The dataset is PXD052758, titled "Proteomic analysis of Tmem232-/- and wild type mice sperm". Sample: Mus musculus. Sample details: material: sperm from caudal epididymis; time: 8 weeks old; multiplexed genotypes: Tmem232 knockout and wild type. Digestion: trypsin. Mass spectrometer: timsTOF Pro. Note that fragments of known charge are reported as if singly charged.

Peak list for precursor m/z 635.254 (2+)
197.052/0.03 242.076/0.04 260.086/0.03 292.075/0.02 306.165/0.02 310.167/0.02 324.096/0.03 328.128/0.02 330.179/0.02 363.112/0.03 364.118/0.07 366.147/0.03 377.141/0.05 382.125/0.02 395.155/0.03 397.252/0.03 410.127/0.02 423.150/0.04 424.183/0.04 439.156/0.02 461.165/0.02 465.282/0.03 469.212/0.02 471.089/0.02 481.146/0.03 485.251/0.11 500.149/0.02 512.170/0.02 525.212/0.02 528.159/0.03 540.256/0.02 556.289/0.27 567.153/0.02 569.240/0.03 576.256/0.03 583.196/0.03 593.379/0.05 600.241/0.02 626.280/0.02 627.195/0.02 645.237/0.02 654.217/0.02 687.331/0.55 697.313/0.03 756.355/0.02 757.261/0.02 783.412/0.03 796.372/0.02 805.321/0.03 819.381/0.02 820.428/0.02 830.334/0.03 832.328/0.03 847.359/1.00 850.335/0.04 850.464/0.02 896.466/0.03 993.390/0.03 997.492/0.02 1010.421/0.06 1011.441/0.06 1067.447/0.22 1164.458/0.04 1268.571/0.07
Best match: DSGYC[Carbamidomethyl]MAYFR (99%)
Modifications: carbamidomethylation on C5
Calculated mass: 1268.4954 Da
Explained intensity: 66%
Source protein: Eppin (Eppin, Q9DA01)
Protein positions: 82-91
Explained peaks:
  847.359 y6
  687.331 y5
  556.289 y4
  1067.447 y8
  485.251 y3
  1010.421 y7
  242.076 b3-H2O
  423.150 b4
  424.183 y6++
  260.086 b3
  395.155 a4
  993.390 y7-NH3
  366.147 internal MAY
  363.112 internal C[Carbamidomethyl]MA
  830.334 y6-NH3